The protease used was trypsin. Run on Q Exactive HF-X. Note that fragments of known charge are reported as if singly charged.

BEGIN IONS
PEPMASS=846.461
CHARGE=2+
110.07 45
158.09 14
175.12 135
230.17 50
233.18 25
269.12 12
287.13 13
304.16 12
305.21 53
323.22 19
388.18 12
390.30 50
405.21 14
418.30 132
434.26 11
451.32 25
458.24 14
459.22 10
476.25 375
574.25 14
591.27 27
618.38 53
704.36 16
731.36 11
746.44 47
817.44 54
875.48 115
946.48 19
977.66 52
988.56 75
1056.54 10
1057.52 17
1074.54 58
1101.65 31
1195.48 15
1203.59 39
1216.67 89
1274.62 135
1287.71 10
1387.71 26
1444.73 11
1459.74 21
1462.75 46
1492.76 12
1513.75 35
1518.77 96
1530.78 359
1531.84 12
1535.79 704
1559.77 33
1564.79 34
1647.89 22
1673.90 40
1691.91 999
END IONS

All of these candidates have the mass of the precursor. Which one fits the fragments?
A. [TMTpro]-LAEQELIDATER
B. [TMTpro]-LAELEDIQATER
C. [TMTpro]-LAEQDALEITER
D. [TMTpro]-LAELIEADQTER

Answer: A
Ion types: b and y; matched: 19 for A, 11 for B, 11 for C and 9 for D.

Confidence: high
Labelled peaks: 1691.91 precursor, 476.25 y_4, 1274.62 y_11, 175.12 y_1, 418.30 b_1, 875.48 b_5, 1216.67 b_8, 988.56 b_6, 1074.54 y_9, 817.44 y_7, 618.38 b_3, 305.21 tag ion, 390.30 a_1, 746.44 b_4, 1203.59 y_10, 1101.65 b_7, 591.27 y_5, 946.48 y_8, 1057.52 y_9-NH3, 704.36 y_6, 458.24 y_4-H2O, 574.25 y_5-NH3, 158.09 y_1-NH3, 405.21 y_3, 287.13 y_2-NH3, 388.18 y_3-NH3, 304.16 y_2, 459.22 y_4-NH3, 1056.54 y_9-H2O, 1287.71 b_9